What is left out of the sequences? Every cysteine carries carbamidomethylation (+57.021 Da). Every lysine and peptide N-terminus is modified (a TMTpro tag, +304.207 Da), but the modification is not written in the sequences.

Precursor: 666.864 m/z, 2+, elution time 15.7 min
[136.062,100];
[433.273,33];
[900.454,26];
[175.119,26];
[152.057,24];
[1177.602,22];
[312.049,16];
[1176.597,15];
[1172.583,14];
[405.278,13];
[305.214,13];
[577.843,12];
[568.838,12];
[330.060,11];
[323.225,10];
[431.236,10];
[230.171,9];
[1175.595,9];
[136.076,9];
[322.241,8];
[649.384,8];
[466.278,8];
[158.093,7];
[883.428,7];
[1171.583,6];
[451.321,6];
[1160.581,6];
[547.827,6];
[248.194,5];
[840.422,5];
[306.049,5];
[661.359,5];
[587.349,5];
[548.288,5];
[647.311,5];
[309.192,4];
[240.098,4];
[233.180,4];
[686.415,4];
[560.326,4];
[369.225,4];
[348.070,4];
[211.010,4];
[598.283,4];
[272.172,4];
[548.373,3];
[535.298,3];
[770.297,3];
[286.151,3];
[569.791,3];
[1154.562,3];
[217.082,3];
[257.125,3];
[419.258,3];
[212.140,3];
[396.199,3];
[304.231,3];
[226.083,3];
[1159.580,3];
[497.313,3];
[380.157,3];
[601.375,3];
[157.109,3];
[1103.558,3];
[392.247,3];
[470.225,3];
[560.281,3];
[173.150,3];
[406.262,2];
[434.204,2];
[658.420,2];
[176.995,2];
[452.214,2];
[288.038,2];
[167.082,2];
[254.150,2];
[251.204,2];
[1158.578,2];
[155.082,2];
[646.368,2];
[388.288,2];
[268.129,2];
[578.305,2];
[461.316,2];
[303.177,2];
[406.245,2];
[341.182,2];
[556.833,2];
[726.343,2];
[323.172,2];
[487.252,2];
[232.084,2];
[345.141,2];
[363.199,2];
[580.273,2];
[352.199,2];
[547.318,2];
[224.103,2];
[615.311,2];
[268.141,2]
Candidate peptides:
* QPGVSEQQR [99%]
Theoretical neutral mass: 1331.7118 Da
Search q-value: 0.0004
Species: Mus musculus
Neutral mass: 1331.713 Da
Stretches of unproven order: P2-G3
Peak identities:
  433.273 b1
  900.454 y8
  175.119 y1
  405.278 a1
  305.214 whole tag
  431.236 y3
  158.093 y1-NH3
  883.428 y8-NH3
  587.349 b3
  647.311 y5
  686.415 b4
  598.283 internal-PGVSEQ
  286.151 y2-NH3
  157.109 y1-H2O
  470.225 internal-PGVSE
  560.281 y4
  658.420 a4
  254.150 internal-PGV
  303.177 y2
  341.182 internal-PGVS
  345.141 internal-SEQ

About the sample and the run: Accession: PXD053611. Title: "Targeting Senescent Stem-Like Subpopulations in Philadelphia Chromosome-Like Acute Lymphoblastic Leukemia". The sample derives from Mus musculus. Sample conditions: run type: fraction series; material: leukemia cells from xenograft; health: CRLF2-rearranged Ph-like B-cell acute lymphoblastic leukemia; treatment: ruxolitinib in vivo; extract: TiO2 phosphopeptide enrichment; mixed channels: ruxolitinib 0, 3, 7, 28, 56 days in two xenograft models; fraction: 17. Digest: trypsin. How were the spectra acquired? On Q Exactive HF, using HCD.